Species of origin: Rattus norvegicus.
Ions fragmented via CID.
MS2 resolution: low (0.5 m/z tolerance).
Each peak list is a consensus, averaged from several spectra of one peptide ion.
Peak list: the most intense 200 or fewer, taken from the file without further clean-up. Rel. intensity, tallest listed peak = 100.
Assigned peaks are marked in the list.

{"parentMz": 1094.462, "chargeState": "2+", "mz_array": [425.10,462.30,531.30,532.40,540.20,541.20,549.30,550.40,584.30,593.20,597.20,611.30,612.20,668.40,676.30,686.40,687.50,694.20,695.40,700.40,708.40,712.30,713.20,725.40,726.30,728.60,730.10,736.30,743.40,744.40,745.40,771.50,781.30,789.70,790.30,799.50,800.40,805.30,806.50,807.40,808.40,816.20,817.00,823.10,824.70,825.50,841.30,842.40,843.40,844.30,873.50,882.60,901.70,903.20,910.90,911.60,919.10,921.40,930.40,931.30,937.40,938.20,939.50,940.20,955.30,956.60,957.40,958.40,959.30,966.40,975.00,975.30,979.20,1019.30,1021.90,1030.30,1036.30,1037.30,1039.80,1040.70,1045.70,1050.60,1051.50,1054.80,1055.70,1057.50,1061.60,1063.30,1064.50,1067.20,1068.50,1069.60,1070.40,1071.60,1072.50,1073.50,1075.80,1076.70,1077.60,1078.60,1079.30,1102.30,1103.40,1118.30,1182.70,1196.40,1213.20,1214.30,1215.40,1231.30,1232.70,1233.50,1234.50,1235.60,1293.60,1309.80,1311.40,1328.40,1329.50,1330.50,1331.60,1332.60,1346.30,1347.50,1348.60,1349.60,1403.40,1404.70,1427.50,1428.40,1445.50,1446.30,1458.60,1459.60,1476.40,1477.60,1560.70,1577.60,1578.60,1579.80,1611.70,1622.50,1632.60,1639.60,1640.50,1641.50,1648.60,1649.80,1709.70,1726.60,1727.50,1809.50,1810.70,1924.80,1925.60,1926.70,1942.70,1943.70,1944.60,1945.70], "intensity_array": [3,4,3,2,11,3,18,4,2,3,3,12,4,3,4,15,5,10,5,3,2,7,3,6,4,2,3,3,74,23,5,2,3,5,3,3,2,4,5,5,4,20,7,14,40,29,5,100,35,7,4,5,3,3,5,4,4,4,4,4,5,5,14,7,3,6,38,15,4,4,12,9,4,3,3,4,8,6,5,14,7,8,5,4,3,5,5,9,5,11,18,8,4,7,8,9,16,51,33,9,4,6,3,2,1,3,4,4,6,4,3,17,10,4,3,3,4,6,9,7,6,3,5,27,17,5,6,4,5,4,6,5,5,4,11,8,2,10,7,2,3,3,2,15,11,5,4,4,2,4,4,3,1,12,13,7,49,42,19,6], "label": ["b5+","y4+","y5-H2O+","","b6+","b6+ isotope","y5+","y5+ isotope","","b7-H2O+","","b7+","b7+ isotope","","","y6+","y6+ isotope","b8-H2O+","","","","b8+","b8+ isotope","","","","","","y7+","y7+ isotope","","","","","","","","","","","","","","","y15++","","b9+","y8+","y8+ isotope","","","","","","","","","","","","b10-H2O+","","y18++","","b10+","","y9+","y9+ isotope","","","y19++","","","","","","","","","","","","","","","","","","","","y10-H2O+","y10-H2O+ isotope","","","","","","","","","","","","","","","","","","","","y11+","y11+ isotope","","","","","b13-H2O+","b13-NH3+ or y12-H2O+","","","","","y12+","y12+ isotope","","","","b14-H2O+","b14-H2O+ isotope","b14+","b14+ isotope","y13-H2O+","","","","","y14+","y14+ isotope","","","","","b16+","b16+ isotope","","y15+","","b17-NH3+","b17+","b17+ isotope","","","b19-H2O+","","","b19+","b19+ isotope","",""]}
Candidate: E(pyro)QAGGDATENFEDVGHSTDAR - 99%
PTMs: cyclisation to pyroglutamate on E1; Explained intensity: 53%; Protein's organism: Rattus norvegicus; Stretches of unproven order: E1-Q2, F11-E12, T18-D19, A20-R21